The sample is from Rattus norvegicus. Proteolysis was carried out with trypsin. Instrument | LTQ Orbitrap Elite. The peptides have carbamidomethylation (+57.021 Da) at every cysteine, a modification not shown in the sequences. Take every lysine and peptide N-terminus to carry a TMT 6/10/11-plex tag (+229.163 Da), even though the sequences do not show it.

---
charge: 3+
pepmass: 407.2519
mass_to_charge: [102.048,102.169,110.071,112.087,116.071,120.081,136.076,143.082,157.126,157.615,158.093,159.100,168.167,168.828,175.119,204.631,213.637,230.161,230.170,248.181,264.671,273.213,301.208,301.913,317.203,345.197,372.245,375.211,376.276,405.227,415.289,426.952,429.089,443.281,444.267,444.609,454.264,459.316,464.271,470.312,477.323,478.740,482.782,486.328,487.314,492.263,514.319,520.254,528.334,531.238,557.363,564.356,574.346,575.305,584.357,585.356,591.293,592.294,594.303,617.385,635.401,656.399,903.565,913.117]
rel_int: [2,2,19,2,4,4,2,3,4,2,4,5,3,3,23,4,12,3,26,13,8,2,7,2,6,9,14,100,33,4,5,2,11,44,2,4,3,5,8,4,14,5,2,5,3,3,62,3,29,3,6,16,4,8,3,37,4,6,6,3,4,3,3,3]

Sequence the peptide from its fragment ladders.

The precursor ion (m/z 407.2519, charge 3+) has a neutral mass of 1218.734 Da.

y series, C-terminal end first, starting from the mass of water plus a proton (19.018):
y1 376.276: +357.258 = K(+229.16)
y2 477.323: +101.047 = T
y3 564.356: +87.033 = S
Whole peptide (MH+) minus the last y ion: 655.39 = residues left unassigned

b ladder from the N-terminus, baseline proton = 1.007:
b1 301.208: +300.201 = A with the terminal +229.16
b2 372.245: +71.037 = A
b3 443.281: +71.036 = A
b4 514.319: +71.038 = A
b5 585.356: +71.037 = A
b6 656.399: +71.043 = A
Step from the final b ion to the whole peptide (MH+ - H2O): 545.33 = residues left unassigned

The peptide matched here is AAAAAASTK; its mass is calculated as 1218.734 Da.

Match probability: 0.99
Annotation: 514.319 (b4), 443.281 (b3), 585.356 (b5), 376.276 (y1), 230.170 (tag ion), 564.356 (y3), 372.245 (b2), 477.323 (y2), 301.208 (b1), 557.363 (a5), 486.328 (a4), 415.289 (a3), 459.316 (y2-H2O), 656.399 (b6), 617.385 (y4-H2O), 230.161 (y2-H2O²⁺), 273.213 (a1)